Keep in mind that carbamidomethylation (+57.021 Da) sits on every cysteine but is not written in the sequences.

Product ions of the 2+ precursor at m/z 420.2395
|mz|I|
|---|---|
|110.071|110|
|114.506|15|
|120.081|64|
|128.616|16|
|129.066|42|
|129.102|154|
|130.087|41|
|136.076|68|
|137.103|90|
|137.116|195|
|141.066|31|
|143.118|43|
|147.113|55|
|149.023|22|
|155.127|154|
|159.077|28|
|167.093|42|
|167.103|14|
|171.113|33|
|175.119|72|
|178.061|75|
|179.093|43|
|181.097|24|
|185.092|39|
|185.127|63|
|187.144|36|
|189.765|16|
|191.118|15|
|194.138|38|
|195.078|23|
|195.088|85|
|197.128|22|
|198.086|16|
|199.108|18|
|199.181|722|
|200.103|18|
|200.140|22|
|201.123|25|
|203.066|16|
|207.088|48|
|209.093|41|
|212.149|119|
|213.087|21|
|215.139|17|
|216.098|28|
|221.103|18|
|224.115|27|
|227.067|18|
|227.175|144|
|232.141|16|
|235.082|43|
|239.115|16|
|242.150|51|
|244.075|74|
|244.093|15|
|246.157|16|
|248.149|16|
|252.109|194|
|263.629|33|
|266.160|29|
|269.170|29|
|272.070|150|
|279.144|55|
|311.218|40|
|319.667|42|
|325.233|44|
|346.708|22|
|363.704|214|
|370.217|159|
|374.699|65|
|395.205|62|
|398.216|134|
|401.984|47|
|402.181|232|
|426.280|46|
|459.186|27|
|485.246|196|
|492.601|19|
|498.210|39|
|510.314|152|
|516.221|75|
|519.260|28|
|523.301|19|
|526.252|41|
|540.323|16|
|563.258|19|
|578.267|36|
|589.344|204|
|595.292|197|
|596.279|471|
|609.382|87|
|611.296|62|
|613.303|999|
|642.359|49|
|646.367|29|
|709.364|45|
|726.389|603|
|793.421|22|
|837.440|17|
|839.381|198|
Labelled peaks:
  137.116 y1-H2O
  155.127 y1
  198.086 internal SQ-H2O
  199.181 a2
  203.066 internal DS
  216.098 internal SQ
  227.175 b2
  242.150 internal LQ
  244.093 internal QD
  266.160 y2-NH3
  370.217 y3
  459.186 internal QDSQ
  485.246 y4
  595.292 y5-H2O
  596.279 y5-NH3
  613.303 y5
  709.364 y6-NH3
  726.389 y6
Sequences that fit:
- LLQDSQK[+8.0142] - 99%
Modified residues: a heavy SILAC label on K7 | Formula: C29[13C]6H62N8[15N]2O13 | Precursor error: +0.6 ppm | Share of listed intensity explained: 47% | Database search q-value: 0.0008 | Protein match: Unconventional myosin-XVIIIa (MYO18A, Q92614) | Position in protein: 961-967 | Species: Homo sapiens | Precursor neutral mass: 838.464 Da | Residues whose order the peaks leave open: S5-Q6

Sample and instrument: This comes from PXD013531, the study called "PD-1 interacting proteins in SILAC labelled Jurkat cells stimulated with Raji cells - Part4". Source organism: Homo sapiens. Conditions of this sample: strain: Jurkat T cells with heavy-labelled Raji B cells; material: PD-1-OST affinity-purified complexes from cell lysate; extract: Strep-Tactin affinity purification. Protease for the digest: trypsin. For these measurements the instrument was Orbitrap Fusion Lumos. Fragments with a clear isotope pattern were recalculated as singly charged ions.